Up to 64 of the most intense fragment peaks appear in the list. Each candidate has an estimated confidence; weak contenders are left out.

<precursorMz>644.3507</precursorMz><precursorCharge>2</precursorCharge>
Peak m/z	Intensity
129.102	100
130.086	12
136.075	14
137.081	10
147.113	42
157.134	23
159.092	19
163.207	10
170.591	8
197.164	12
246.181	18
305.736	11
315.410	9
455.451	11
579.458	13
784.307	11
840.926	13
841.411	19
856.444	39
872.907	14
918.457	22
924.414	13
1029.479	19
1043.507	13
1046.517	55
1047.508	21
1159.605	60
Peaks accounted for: 147.113: y1 +K, 246.181: y2 +V, 918.457: y7, 1046.517: y8 +Q, 1159.605: y9 +I, 856.444: b7, 129.102: y1-H2O, 130.086: y1-NH3, 159.092: immonium W
Leading candidate: KIQEVEEWVK
Chance of being right: 99%
Formula: C59H94N14O18
Intensity explained: 60%
Measured neutral mass: 1286.687 Da
Order not shown by the fragments: E4-E7

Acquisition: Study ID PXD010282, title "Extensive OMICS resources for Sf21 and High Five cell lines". Species listed for the study: Spodoptera frugiperda and Trichoplusia ni. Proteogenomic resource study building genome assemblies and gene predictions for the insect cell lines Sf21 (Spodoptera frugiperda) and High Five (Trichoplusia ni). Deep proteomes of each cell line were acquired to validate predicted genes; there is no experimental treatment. Experimental condition: strain: High Five; material: cells; extract: tryptic peptides, high pH reversed-phase prefractionated; method: MaxQuant Andromeda peak list, HCD FTMS. The digest was prepared with trypsin. Multiply charged fragments may be listed at their singly charged m/z, since the data were charge-deconvoluted.